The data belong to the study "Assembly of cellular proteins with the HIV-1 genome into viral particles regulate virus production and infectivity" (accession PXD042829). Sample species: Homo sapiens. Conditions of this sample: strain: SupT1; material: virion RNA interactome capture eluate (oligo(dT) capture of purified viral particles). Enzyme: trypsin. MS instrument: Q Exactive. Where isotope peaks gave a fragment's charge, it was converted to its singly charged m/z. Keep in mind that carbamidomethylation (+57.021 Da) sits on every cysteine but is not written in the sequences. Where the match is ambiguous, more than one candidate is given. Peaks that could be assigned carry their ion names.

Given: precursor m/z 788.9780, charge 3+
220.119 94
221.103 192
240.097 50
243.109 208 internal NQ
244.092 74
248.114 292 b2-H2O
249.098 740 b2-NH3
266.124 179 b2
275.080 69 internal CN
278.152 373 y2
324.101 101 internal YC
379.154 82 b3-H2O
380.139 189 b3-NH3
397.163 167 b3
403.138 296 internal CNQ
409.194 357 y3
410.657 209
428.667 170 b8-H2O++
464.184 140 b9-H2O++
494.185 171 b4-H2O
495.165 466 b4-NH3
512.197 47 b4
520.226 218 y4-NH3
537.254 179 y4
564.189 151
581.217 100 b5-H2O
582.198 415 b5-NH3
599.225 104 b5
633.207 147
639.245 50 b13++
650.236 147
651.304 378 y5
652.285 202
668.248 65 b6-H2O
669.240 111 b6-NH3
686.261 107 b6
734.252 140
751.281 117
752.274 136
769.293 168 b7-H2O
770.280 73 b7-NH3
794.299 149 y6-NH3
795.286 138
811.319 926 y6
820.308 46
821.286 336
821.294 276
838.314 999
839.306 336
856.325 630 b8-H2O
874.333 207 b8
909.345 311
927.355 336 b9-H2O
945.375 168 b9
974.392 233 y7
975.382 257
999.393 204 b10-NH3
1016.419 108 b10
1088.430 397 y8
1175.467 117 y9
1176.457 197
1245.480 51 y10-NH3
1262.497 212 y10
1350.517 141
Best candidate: QHMDSSTSAASSSNYCNQMMK
Est. probability: 99%
Other contenders: none
Modifications: only the fixed ones | Formula: C91H145N29O37S4 | Cleavages seen: 17 of 20 | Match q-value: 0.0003 | Protein match: Ribonuclease pancreatic (RNASE1, P61823) | Residues: 37-57 | Taxon: Bos taurus | Order not shown by the fragments: Q1-H2, T7-S8, M20-K21